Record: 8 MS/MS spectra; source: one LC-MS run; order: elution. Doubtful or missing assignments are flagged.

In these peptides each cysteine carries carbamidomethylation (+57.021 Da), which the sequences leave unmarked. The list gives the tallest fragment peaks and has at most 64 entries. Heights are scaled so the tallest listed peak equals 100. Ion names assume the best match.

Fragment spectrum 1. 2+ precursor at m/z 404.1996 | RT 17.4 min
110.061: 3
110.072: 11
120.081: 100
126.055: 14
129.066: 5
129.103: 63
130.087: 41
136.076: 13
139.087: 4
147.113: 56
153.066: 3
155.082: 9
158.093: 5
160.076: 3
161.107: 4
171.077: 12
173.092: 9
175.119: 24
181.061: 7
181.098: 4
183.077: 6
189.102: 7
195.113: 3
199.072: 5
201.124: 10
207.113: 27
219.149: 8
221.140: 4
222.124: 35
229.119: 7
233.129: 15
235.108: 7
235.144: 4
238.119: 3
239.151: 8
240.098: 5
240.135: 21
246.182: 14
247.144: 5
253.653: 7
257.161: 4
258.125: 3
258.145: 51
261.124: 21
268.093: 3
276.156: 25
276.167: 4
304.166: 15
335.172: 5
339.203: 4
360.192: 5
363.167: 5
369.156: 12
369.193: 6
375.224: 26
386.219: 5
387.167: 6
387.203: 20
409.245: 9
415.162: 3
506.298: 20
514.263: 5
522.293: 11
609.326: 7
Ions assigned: [(147.113, "y1 +K"), (276.156, "y2 +E"), (375.224, "y3 +V"), (522.293, "y4 +F"), (609.326, "y5 +S"), (199.072, "b2 +ES[-18.0106]"), (129.103, "y1-H2O"), (130.087, "y1-NH3"), (258.145, "y2-H2O"), (181.061, "b2-H2O"), (268.093, "b3-H2O"), (415.162, "b4-H2O"), (171.077, "a2"), (120.081, "immonium F")]
Proposed sequence: ES[-18.0106]SFVEK
Reliability: 50%
Close rivals: E[-18.0106]SSFVEK, 35%

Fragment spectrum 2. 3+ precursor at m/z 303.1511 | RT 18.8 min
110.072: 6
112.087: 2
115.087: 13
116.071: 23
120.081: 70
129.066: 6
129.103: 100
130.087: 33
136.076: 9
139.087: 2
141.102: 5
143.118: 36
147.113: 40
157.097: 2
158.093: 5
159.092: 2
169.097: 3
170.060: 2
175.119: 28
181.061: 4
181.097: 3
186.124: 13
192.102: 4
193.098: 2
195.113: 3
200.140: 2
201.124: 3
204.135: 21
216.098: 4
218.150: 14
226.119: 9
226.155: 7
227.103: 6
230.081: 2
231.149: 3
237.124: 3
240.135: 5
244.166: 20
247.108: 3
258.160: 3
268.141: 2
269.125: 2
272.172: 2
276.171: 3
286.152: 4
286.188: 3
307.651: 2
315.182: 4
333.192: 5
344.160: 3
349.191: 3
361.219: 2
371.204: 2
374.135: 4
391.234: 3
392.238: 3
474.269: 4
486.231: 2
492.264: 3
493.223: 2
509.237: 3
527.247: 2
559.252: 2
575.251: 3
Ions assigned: [(147.113, "y1 +K"), (218.150, "y2 +A"), (349.191, "y3 +M"), (575.251, "y5 +ED[-18.0106]"), (186.124, "b2 +GK"), (333.192, "b3 +F"), (559.252, "b5 +ED[-18.0106]"), (129.103, "y1-H2O"), (130.087, "y1-NH3"), (200.140, "y2-H2O"), (201.124, "y2-NH3"), (169.097, "b2-NH3"), (315.182, "b3-H2O"), (158.093, "b3-H2O 2+"), (374.135, "int FED[-18.0106]"), (120.081, "immonium F")]
Proposed sequence: GKFED[-18.0106]MAK
Reliability: 55%
Close rivals: GKFE[-18.0106]DMAK, 30%

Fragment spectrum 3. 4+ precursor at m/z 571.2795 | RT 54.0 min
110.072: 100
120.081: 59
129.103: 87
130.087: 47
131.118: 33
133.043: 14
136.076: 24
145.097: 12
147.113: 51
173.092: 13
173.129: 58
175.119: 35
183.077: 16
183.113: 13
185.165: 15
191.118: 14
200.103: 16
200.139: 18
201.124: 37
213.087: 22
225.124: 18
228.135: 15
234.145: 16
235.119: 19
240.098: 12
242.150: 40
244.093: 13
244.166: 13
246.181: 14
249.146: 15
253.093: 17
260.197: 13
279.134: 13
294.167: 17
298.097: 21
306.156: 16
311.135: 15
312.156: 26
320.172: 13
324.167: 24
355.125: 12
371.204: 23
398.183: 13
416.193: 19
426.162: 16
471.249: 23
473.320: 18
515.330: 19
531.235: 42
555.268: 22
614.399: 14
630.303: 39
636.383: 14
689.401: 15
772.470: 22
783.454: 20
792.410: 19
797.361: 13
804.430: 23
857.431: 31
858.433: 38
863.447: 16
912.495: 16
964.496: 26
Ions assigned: [(147.113, "y1 +K"), (246.181, "y2 +V"), (792.410, "y7"), (863.447, "y8 +A"), (964.496, "y9 +T"), (324.167, "b3 +SVH"), (129.103, "y1-H2O"), (130.087, "y1-NH3"), (306.156, "b3-H2O"), (110.072, "immonium H"), (120.081, "immonium F"), (133.043, "immonium C(cam)")]
Proposed sequence: SVHFCSDGQSLVTASDDKTVK as its M+1 isotope
Reliability: 90%
Close rivals: none

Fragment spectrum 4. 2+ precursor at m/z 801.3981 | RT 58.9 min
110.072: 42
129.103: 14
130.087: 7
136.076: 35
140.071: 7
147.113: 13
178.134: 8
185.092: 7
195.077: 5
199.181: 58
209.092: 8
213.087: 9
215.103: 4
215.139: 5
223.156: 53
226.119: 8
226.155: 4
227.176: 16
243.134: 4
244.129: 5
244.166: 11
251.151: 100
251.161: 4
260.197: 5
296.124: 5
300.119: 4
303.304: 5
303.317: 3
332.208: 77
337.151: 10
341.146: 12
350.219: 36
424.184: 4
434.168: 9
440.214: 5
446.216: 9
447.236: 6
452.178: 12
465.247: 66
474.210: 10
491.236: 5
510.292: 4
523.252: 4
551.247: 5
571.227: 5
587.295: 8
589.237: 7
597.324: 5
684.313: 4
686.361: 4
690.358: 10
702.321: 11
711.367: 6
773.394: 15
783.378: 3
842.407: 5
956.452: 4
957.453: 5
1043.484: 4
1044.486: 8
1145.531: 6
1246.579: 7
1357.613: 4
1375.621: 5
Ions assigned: none
Proposed sequence: no reliable match

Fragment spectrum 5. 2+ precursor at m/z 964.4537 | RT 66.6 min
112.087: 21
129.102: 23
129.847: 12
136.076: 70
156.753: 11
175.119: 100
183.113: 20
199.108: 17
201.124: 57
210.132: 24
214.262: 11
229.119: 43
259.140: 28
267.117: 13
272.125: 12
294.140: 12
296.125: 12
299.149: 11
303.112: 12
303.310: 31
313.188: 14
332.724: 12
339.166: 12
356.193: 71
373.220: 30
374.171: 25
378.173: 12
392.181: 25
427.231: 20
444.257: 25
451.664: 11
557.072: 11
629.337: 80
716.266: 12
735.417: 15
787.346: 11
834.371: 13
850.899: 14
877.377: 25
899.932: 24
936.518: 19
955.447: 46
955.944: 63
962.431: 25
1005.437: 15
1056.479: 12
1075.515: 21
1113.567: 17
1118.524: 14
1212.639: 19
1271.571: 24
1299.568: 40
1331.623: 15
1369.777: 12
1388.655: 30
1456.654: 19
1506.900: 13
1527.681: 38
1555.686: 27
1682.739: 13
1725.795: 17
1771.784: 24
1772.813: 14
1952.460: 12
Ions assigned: none
Proposed sequence: no peptide assigned

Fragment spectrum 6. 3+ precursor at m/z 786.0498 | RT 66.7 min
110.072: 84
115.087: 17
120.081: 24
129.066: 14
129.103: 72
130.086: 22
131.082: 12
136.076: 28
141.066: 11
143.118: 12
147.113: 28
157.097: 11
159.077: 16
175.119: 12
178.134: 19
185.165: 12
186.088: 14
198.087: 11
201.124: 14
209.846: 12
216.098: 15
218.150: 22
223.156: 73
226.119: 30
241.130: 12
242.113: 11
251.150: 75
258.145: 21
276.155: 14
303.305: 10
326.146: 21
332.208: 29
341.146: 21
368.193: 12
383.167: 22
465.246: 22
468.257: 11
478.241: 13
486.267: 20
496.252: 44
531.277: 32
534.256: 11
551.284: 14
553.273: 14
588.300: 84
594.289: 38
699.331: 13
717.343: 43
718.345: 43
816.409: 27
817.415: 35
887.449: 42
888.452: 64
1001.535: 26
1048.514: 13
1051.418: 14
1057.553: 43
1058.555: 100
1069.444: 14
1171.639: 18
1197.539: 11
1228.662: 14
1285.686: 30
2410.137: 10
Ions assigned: [(147.113, "y1 +K"), (276.155, "y2 +E"), (551.284, "y4 +QF"), (251.150, "b2 +HL"), (465.246, "b4 +VD"), (594.289, "b5 +E"), (129.103, "y1-H2O"), (130.086, "y1-NH3"), (258.145, "y2-H2O"), (534.256, "y4-NH3"), (1051.418, "y8-H2O"), (332.208, "b3-H2O"), (223.156, "a2"), (110.072, "immonium H"), (120.081, "immonium F")]
Proposed sequence: HLVDEPQNLIKQN[+0.9840]CDQFEK
Reliability: 60%
Close rivals: HLVDEPQNLIKQ[+0.9840]NCDQFEK, 25%

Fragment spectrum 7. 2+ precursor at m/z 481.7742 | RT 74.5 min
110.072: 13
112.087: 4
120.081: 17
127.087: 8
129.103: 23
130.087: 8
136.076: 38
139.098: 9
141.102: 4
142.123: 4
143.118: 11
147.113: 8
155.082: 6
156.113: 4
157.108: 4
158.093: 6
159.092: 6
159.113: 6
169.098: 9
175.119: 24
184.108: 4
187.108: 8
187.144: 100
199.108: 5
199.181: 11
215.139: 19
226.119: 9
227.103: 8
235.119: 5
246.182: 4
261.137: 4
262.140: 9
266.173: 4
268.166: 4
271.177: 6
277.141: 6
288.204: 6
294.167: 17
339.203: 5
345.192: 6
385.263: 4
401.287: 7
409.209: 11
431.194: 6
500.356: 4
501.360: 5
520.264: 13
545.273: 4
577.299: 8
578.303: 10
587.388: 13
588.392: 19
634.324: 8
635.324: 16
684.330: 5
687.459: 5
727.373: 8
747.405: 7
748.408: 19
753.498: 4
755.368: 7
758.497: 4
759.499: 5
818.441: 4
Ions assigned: [(147.113, "y1 +K"), (262.140, "y2 +D"), (409.209, "y3 +F"), (577.299, "y5 +PA"), (634.324, "y6 +G"), (747.405, "y7 +L"), (215.139, "b2 +TL"), (129.103, "y1-H2O"), (130.087, "y1-NH3"), (187.144, "a2"), (226.119, "int GPA"), (268.166, "int LGP"), (339.203, "int LGPA"), (431.194, "int PAFD"), (120.081, "immonium F"), (578.303, "y5 isotope"), (635.324, "y6 isotope"), (748.408, "y7 isotope")]
Proposed sequence: TLLGPAFDK as its M+1 isotope
Reliability: 90%
Close rivals: none

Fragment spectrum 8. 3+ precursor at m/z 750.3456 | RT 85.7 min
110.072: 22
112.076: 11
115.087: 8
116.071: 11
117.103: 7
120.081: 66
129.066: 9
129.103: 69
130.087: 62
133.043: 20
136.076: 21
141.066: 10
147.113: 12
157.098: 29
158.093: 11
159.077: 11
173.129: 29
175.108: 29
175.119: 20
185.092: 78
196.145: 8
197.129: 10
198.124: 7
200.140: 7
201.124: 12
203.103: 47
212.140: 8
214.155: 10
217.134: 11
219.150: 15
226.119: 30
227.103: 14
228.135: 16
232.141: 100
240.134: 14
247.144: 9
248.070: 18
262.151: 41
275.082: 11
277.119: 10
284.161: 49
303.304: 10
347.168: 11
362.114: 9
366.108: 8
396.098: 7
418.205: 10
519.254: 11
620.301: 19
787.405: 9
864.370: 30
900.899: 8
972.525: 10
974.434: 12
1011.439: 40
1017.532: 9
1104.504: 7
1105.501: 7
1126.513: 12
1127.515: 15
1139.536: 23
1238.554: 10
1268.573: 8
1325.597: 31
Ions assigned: [(175.119, "y1 +R"), (232.141, "y2 +G"), (347.168, "y3 +D"), (418.205, "y4 +A"), (519.254, "y5 +T"), (620.301, "y6 +T"), (864.370, "y8 +DE"), (1011.439, "y9 +F"), (1139.536, "y10 +K"), (1268.573, "y11 +E"), (1325.597, "y12 +G"), (203.103, "b2 +TT"), (158.093, "y1-NH3"), (185.092, "b2-H2O"), (284.161, "b3-H2O"), (175.108, "a2"), (173.129, "int TV-CO"), (201.124, "int TV"), (219.150, "int VF-CO"), (247.144, "int VF"), (248.070, "int SC"), (120.081, "immonium F"), (133.043, "immonium C(cam)")]
Proposed sequence: TTVFSCN[+0.9840]LGEKFDETTADGR
Reliability: 75%
Close rivals: TTVFSCNLGEKFDETTADGR as its M+1 isotope, 20%

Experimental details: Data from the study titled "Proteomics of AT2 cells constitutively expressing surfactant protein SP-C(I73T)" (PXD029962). organism=Mus musculus. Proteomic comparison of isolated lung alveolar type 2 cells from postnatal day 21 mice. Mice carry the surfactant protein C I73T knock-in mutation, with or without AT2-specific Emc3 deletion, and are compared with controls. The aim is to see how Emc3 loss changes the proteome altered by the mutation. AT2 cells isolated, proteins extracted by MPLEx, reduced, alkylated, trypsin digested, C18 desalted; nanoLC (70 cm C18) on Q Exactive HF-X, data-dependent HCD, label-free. Experimental condition: strain: C57BL/6J; material: isolated lung alveolar type 2 cells; genotype: Sftpc I73T knock-in (I73T/CreERT). Protein cleavage by trypsin. Fragmentation was done with HCD.